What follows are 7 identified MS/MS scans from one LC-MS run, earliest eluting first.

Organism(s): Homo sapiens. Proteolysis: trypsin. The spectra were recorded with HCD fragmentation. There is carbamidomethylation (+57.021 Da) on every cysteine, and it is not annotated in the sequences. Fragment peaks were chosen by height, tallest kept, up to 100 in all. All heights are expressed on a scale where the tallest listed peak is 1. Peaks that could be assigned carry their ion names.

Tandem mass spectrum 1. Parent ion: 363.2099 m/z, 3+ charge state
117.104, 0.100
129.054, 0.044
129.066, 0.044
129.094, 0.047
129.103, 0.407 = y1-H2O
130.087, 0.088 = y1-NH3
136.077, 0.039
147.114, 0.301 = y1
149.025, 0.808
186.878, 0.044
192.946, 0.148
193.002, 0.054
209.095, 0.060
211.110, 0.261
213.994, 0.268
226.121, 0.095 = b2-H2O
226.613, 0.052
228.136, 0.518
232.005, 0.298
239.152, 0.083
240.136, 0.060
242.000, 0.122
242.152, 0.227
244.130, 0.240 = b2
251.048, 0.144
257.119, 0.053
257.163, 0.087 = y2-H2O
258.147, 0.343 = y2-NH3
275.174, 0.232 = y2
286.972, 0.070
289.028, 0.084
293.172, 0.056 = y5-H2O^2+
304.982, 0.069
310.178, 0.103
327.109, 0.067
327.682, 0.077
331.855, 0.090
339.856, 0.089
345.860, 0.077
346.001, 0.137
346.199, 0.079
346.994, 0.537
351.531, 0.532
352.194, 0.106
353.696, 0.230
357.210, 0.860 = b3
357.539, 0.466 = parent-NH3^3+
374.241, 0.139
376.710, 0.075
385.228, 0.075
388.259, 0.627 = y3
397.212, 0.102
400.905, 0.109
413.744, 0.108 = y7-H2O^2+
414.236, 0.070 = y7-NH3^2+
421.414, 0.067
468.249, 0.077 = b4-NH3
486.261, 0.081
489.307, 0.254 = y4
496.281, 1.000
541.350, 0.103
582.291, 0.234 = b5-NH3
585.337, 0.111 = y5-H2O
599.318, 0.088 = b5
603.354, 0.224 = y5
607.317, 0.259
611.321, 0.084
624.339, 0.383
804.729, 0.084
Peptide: DKIQNTLQK
Match probability: 0.99
Modified residues: none
Calculated mass: 1086.6033 Da
Matched intensity: 37%
Organism: Homo sapiens

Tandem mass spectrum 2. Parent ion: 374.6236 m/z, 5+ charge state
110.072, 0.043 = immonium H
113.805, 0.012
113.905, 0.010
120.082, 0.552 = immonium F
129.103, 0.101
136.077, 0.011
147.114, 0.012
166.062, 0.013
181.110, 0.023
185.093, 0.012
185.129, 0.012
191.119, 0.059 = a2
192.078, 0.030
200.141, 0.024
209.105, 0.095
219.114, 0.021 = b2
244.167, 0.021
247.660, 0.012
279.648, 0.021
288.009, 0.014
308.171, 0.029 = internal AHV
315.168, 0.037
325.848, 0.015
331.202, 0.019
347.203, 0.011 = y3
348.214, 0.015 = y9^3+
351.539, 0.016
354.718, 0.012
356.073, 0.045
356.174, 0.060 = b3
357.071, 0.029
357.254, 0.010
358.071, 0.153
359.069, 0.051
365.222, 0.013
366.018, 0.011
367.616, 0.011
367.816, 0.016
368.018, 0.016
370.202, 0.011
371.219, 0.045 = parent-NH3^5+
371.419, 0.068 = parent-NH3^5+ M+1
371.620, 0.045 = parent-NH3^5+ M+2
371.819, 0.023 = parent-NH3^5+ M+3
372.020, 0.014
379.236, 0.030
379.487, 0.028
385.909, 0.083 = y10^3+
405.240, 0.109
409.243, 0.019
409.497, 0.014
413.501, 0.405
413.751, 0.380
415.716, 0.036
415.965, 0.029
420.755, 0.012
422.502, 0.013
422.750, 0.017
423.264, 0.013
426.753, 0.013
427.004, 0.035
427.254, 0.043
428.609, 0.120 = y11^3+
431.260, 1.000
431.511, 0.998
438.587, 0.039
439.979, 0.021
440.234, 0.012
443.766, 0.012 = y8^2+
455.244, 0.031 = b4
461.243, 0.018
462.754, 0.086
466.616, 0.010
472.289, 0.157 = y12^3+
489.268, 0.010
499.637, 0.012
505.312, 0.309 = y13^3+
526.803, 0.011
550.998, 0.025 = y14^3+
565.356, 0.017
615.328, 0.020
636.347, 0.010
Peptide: FAHVMKLRQAALRTAR
Match probability: 0.98
Modified residues: none
Calculated mass: 1868.0679 Da
Matched intensity: 28%
Organism: Homo sapiens

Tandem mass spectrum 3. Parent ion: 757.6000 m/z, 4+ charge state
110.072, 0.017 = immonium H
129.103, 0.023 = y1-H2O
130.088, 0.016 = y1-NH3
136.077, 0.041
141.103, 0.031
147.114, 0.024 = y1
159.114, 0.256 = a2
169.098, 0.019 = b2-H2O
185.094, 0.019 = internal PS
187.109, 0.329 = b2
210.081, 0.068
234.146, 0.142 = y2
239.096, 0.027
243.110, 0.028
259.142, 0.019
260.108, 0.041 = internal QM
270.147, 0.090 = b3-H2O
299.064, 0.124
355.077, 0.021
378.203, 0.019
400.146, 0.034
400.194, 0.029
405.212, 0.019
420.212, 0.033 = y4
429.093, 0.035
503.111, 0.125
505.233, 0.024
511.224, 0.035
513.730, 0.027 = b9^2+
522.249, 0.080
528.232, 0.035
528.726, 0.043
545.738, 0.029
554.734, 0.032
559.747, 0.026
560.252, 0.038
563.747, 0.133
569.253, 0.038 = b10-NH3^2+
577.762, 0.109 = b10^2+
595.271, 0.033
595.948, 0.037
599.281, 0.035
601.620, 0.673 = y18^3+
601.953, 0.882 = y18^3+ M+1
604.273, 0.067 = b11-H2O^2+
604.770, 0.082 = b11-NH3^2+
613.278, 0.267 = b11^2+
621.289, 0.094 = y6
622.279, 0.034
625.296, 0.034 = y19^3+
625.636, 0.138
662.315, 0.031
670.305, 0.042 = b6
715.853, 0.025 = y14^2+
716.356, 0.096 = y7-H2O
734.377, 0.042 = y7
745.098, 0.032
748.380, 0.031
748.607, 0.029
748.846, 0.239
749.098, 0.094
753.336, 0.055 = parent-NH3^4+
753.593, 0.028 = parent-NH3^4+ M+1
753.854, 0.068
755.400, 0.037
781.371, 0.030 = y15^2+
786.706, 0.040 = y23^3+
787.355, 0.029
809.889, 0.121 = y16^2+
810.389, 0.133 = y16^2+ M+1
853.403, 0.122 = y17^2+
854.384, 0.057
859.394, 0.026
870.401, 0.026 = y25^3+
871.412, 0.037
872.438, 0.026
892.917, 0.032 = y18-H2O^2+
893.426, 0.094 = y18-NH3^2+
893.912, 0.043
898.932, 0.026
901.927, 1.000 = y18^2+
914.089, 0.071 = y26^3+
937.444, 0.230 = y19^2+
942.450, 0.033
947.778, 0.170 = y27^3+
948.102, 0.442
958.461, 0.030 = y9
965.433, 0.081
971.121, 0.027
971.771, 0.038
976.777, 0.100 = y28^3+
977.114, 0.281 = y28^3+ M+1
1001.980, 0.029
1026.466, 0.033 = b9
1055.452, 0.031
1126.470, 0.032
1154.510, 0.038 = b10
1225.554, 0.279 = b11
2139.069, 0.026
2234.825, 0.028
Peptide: VSTMNHPQMQAPSGMNGTSLSHLSNGESK
Match probability: 0.99
Modified residues: none
Calculated mass: 3026.3644 Da
Matched intensity: 69%
Organism: Homo sapiens

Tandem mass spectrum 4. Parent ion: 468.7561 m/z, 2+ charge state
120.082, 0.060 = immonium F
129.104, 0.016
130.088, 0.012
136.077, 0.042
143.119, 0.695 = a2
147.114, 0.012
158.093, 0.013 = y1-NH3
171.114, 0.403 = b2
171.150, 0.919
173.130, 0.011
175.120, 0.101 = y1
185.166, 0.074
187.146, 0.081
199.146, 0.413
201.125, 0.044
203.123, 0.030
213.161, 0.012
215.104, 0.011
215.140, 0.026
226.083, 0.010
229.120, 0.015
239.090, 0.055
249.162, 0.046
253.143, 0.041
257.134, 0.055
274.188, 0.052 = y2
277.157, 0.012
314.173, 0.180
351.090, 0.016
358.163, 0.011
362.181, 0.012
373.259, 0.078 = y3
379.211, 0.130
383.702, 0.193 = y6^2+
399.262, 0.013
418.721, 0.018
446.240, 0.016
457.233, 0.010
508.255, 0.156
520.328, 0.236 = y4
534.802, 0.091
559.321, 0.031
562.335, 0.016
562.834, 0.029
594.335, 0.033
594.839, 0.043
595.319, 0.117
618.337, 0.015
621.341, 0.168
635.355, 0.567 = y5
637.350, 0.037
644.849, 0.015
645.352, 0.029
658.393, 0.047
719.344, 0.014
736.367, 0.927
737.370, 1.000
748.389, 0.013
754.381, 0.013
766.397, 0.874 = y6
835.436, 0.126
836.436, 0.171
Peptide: AVMN[+0.9840]FVVR
Match probability: 0.99
Modified residues: deamidation on N4
Calculated mass: 935.4899 Da
Matched intensity: 38%
Organism: Homo sapiens

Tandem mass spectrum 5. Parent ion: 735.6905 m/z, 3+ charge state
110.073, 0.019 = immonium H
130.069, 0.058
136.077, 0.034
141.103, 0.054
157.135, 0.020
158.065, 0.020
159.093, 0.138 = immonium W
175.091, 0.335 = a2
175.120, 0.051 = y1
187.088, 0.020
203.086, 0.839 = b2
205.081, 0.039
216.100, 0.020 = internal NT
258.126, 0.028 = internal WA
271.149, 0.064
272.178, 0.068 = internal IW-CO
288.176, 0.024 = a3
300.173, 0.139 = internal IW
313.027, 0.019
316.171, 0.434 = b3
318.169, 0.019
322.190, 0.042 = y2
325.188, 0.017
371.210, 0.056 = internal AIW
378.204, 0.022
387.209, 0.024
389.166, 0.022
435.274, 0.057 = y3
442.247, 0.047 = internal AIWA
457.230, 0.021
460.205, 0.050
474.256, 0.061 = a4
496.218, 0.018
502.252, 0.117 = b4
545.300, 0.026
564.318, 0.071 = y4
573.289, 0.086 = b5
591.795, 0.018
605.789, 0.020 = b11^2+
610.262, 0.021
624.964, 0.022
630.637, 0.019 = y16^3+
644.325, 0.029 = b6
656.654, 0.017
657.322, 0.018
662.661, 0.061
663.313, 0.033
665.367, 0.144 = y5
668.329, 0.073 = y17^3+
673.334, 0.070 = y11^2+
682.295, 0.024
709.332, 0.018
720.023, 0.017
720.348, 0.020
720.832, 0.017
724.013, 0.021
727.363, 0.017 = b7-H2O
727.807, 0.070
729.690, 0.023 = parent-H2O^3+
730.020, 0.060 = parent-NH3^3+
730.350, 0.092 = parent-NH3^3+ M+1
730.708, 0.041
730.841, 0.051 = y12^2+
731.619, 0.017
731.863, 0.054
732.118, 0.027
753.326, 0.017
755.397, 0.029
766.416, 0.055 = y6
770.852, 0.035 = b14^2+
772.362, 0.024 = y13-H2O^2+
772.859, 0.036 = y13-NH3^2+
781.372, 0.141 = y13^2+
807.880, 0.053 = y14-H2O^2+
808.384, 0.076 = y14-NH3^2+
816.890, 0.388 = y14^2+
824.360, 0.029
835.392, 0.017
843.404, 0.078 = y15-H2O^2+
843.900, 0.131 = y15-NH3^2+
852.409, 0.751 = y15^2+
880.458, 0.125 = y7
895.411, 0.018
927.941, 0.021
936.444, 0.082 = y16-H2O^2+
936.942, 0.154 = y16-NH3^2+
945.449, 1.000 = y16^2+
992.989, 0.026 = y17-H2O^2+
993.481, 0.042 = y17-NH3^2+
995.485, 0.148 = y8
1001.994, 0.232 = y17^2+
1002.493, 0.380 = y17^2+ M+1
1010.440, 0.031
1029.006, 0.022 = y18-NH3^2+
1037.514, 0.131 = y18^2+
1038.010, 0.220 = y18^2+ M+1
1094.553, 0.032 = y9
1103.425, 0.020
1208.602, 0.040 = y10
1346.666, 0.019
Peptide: MAIWAATDHNVDNTTEIFR
Match probability: 0.99
Modified residues: none
Calculated mass: 2204.0321 Da
Matched intensity: 86%
Organism: Homo sapiens

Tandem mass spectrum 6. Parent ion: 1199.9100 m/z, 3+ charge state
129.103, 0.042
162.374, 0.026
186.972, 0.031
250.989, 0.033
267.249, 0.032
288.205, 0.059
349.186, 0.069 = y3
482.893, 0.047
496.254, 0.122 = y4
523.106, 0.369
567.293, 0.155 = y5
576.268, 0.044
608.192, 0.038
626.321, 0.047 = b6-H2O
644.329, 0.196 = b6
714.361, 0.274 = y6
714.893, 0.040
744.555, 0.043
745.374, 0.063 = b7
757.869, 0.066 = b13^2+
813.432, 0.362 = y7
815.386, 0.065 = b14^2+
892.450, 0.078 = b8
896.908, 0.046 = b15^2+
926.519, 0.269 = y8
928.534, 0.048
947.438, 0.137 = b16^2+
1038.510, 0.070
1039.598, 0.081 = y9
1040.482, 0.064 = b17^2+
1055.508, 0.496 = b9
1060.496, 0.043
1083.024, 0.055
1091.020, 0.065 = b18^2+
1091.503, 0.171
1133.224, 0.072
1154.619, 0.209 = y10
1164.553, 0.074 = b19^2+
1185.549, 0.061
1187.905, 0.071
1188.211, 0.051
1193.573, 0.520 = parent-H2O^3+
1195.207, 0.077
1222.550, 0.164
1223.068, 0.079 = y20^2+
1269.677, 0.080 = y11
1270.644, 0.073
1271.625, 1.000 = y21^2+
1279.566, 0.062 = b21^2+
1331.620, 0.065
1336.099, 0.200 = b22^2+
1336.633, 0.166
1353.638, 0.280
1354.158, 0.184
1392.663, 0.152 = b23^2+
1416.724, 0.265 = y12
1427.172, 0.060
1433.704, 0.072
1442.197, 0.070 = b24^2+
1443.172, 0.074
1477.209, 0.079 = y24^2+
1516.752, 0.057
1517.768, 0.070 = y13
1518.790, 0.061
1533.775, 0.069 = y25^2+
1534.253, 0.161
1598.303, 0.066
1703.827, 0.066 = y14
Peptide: EASDKLTFYPPHQDYTWTFDDIIVFAFSSR with an M+1 precursor
Match probability: 0.90
Modified residues: none
Calculated mass: 3595.6936 Da
Matched intensity: 65%
Organism: Homo sapiens

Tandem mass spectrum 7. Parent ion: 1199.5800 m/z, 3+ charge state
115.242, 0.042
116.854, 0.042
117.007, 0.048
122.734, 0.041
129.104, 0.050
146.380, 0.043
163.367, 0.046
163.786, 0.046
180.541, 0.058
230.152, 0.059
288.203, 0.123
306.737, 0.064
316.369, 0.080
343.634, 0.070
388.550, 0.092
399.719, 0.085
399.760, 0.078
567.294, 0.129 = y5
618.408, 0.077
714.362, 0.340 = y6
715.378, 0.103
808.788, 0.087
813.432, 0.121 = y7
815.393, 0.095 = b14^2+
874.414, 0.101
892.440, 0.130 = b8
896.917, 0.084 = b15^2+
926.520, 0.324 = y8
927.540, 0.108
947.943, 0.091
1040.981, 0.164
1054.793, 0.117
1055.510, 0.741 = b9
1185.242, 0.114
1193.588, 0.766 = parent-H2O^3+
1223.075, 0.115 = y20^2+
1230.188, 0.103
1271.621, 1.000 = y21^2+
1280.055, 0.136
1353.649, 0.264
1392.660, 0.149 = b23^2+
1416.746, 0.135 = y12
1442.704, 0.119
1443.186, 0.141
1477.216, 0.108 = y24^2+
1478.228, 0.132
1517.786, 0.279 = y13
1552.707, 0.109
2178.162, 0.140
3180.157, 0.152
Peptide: EASDKLTFYPPHQDYTWTFDDIIVFAFSSR
Match probability: 0.90
Modified residues: none
Calculated mass: 3595.6936 Da
Matched intensity: 58%
Organism: Homo sapiens